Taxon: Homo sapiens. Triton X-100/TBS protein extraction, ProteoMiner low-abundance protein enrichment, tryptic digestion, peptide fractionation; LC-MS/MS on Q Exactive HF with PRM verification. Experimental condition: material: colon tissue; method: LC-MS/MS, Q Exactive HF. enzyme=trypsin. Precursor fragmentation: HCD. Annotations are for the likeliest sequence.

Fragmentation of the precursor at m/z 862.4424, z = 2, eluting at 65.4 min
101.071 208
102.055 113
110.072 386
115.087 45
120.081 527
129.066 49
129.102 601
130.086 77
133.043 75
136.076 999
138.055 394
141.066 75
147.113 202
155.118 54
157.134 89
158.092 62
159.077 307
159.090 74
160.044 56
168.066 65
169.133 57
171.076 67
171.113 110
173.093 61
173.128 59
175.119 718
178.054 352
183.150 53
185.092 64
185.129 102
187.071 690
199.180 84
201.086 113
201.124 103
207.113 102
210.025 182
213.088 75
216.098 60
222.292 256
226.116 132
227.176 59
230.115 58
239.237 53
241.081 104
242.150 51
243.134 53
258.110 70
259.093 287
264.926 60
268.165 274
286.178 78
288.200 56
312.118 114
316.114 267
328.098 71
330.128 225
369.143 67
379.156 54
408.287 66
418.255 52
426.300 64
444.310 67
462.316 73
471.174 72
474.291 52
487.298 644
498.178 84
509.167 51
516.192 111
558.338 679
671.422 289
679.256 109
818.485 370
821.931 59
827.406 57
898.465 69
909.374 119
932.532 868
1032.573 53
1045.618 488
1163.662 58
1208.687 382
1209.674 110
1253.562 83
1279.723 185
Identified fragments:
102.055 → Imm-E
120.081 → Imm-F
136.076 → Imm-Y
157.134 → internal-IA-CO
158.092 → y1-NH3
159.077 → a2
173.093 → internal-EA-CO
175.119 → y1
185.092 → internal-PS
185.129 → internal-IA
187.071 → b2
201.086 → internal-EA
241.081 → internal-EE-H2O
259.093 → internal-EE
312.118 → internal-EEA-H2O
316.114 → b3
330.128 → internal-EEA
487.298 → y4
498.178 → b5-H2O
516.192 → b5
558.338 → y5
671.422 → y6
679.256 → b6
818.485 → y7
932.532 → y8
1045.618 → y9
1208.687 → y10
1279.723 → y11
Plausible peptides:
1. GEEEAYLNFIAPSKR | 0.90
Theoretical neutral mass: 1722.8577 Da
Error: +7.3 ppm
Matched intensity: 59%
Bond coverage: 11 of 14
Protein match: Engulfment and cell motility protein 3 (ELMO3, Q96BJ8)
Position in protein: 635-649
Species: Homo sapiens
Order not shown by the fragments: G1-E2, P12-K14